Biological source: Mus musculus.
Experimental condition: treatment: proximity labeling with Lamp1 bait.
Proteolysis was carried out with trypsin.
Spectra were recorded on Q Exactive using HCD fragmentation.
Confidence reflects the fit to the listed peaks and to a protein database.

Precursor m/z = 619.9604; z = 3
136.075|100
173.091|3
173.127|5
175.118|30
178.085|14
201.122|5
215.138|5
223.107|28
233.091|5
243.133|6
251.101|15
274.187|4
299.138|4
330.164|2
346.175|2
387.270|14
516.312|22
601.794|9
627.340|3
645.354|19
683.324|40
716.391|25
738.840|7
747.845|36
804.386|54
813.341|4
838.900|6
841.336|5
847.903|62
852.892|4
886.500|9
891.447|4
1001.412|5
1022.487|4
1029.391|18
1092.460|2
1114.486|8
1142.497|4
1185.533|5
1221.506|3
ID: no confident match
Neutral mass: 1856.859 Da